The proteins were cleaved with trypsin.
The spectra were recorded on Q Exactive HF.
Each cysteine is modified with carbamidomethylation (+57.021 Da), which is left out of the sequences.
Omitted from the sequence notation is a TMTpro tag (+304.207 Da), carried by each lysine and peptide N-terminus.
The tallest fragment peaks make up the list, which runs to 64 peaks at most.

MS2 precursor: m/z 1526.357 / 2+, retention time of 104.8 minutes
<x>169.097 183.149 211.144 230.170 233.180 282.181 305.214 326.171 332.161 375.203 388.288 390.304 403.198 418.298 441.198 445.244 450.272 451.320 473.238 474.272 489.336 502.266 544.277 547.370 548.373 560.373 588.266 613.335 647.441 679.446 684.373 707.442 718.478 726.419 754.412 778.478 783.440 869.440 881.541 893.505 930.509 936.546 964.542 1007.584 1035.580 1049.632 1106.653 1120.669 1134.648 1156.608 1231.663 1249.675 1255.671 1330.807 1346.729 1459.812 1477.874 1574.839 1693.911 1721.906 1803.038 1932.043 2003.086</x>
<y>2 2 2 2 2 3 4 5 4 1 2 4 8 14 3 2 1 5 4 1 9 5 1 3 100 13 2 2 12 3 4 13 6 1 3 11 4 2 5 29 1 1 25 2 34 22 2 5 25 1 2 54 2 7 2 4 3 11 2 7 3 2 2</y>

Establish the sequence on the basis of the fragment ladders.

The precursor, m/z 1526.357 with charge state 2+, has neutral mass 3050.699 Da.

From the C-terminus, the y series, with water plus one proton (19.018) as its origin:
y1 451.320: +432.302 = K(+304.21)
y2 548.373: +97.053 = P
y3 647.441: +99.068 = V
y4 718.478: +71.037 = A
y5 881.541: +163.063 = Y
y7 1049.632: +168.091 = maybe A + P; order not shown
y8 1120.669: +71.037 = A
y10 1330.807: +210.138 = maybe L/I + P; order not shown
y11 1477.874: +147.067 = F
y 1803.038: +325.164 = a stretch that the mass alone does not identify
Step from the final y ion to the whole peptide (MH+): 1248.67 = a stretch that the mass alone does not identify

b series | from N-terminus | start H+ (1.007):
b1 418.298: +417.291 = L/I with the terminal +304.21
b2 489.336: +71.038 = A
b3 560.373: +71.037 = A
b4 707.442: +147.069 = F
b5 778.478: +71.036 = A
b6 893.505: +115.027 = D
b7 964.542: +71.037 = A
b8 1035.580: +71.038 = A
b9 1134.648: +99.068 = V
b10 1249.675: +115.027 = D
b11 1346.729: +97.054 = P
b12 1459.812: +113.083 = L/I
b13 1574.839: +115.027 = D
b14 1721.906: +147.067 = F
b16 1932.043: +210.137 = maybe L/I + P; order not shown
b17 2003.086: +71.043 = A

What the steps support is LAAFADAAVDPLDF<gap 210.137>A<gap 168.091>YAVPK; they leave the rest open. L stands for leucine or isoleucine, which have the same mass.

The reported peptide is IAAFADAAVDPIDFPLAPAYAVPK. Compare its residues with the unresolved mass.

PL accounts for the 210.137 gap (calc. 210.137).
PA accounts for the 168.091 gap (calc. 168.090).
The whole peptide comes to 3050.698 Da, against 3050.699 measured.

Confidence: 0.99
Fragment assignments:
169.097: internal-AP
183.149: internal-PI-CO
211.144: internal-PI
282.181: internal-PLA
305.214: cleaved tag
326.171: internal-DPI
332.161: internal-PAY
390.304: a1
403.198: internal-APAY
418.298: b1
441.198: internal-DPID
450.272: internal-PLAPA
451.320: y1
473.238: internal-PIDF
489.336: b2
502.266: internal-PAYAV
548.373: y2
560.373: b3
613.335: internal-PLAPAY
647.441: y3
679.446: a4
707.442: b4
718.478: y4
778.478: b5
881.541: y5
893.505: b6
936.546: a7
964.542: b7
1007.584: a8
1035.580: b8
1049.632: y7
1106.653: a9
1120.669: y8
1134.648: b9
1231.663: b10-H2O
1249.675: b10
1330.807: y10
1346.729: b11
1459.812: b12
1477.874: y11
1574.839: b13
1693.911: a14
1721.906: b14
1803.038: y14
1932.043: b16
2003.086: b17